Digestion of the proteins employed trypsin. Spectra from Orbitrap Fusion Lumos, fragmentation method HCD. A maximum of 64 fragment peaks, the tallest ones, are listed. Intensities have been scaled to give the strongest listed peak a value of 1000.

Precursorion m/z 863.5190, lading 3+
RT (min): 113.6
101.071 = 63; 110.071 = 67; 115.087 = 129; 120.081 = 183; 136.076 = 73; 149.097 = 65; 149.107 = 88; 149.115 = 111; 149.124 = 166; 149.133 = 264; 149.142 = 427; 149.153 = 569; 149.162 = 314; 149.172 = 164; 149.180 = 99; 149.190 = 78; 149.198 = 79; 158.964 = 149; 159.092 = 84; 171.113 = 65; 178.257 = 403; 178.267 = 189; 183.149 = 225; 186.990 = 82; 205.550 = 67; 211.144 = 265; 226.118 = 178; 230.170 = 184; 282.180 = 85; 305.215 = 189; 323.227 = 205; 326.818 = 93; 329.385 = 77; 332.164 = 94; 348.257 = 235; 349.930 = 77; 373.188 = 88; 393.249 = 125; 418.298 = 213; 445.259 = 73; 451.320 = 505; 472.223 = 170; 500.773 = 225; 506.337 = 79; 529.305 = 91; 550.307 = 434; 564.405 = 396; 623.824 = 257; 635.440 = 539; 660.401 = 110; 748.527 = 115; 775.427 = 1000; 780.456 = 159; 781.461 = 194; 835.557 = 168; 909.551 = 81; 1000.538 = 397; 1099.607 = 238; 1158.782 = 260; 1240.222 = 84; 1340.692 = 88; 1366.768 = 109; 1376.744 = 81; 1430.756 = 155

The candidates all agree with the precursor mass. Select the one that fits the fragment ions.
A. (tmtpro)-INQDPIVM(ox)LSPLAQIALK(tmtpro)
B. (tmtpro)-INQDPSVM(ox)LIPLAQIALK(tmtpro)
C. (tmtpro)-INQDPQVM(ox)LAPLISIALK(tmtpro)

Choice C ((tmtpro)-INQDPQVM(ox)LAPLISIALK(tmtpro)). The b and y ion matches total 7 for A, 7 for B and 12 for C.

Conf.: high
Ions assigned:
451.320  y1+
564.405  y2+
635.440  y3+
748.527  y4+
835.557  y5+
1158.782  y8+
418.298  b1+
660.401  b3+
775.427  b4+
1000.538  b6+
1099.607  b7+
1430.756  b10+
1366.768  b10-CH4SO+
282.180  int(LAP)
332.164  int(M(ox)LA)
472.223  int(PQVM(ox))
101.071  Imm-Q
305.215  whole tag